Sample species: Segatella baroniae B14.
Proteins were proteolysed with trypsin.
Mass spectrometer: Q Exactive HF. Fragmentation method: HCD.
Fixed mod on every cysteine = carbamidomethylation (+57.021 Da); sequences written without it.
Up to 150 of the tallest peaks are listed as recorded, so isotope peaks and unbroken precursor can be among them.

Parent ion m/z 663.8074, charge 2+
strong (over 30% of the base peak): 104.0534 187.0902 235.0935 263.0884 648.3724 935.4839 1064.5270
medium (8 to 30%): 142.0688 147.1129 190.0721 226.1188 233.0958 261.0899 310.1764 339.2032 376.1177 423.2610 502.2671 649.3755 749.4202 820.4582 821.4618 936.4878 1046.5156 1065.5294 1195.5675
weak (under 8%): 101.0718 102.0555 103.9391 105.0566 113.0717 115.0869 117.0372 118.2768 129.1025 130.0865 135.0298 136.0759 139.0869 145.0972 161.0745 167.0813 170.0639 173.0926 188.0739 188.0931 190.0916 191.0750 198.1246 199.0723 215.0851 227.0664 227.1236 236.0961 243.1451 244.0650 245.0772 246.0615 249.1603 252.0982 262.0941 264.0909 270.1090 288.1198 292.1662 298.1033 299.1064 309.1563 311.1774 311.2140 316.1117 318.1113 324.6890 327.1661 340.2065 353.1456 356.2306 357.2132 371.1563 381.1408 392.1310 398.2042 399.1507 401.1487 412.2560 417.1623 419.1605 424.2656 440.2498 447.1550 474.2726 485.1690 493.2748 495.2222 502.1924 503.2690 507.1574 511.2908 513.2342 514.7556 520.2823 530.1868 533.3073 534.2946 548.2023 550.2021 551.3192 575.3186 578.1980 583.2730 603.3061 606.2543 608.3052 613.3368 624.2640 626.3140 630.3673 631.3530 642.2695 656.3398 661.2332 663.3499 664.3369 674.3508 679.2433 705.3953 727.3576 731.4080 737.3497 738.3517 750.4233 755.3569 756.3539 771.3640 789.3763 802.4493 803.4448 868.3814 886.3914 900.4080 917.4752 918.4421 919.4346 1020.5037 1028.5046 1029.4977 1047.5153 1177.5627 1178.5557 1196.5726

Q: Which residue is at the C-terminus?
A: K = lysine.

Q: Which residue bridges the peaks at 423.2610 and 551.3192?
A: The gap comes to 128.0582. The residue that fits is glutamine (Q), residue mass 128.0586.

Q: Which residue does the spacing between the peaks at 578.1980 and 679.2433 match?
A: Gap: 101.0453 | Match: threonine (T) | Residue mass: 101.0477

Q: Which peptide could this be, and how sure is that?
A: MMEDATPQLYK
Match probability: 99%
Other candidates: n/a

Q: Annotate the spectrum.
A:
y5+	648.3724
a2+	235.0935
y9+	1064.5270
M immonium	104.0534
y8+	935.4839
b2+	263.0884
internal-PQL	339.2032
internal-PQ	226.1188
y9+ iso1	1065.5294
y6+	749.4202
y5+ iso1	649.3755
y7+	820.4582
y3+	423.2610
y8+ iso1	936.4878
y9-H2O+	1046.5156
y2+	310.1764
y10+	1195.5675
internal-ME	261.0899
internal-PQLY	502.2671
internal-MED	376.1177
y1+	147.1129
internal-ME-CO	233.0958
y7+ iso1	821.4618
b3+	392.1310
y9-H2O+ iso1	1047.5153
a2+ iso1	236.0961
y10+ iso1	1196.5726
y6+ iso1	750.4233
y1-H2O+	129.1025
internal-TPQL	440.2498
y4+	551.3192
internal-EDA	316.1117
internal-EDAT	417.1623
internal-MEDA	447.1550
y1-NH3+	130.0865
y7-H2O+	802.4493
b4+	507.1574
b2-H2O+	245.0772
Y immonium	136.0759
y8-H2O+	917.4752
internal-EDA-H2O	298.1033
y6-H2O+	731.4080
internal-PQL iso1	340.2065
y4-NH3+	534.2946
y3+ iso1	424.2656
Q immonium	101.0718
b2+ iso1	264.0909
E immonium	102.0555
internal-DAT-H2O	270.1090
internal-PQ-CO	198.1246
y5++	324.6890
internal-DAT	288.1198
internal-PQ iso1	227.1236
y10-H2O+	1177.5627
y2-H2O+	292.1662
internal-TPQ	327.1661
b6-H2O+	661.2332
internal-AT-CO	145.0972
internal-PQLY iso1	503.2690
y4-H2O+	533.3073
y2+ iso1	311.1774
M immonium iso1	105.0566
b6+	679.2433
internal-ATPQ	398.2042
internal-EDA-H2O iso1	299.1064
b5+	578.1980
internal-TPQ-H2O	309.1563
internal-AT	173.0926
internal-ME iso1	262.0941
a5+	550.2021

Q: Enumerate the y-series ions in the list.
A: y1, y2, y3, y4, y5, y6, y7, y8, y9 and y10.

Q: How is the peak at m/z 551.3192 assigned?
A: m/z 551.3192: y4+, the last 4 residues (QLYK), charge 1+.

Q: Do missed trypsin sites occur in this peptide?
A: No site was missed.

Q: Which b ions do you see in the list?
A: b2, b3, b4, b5 and b6.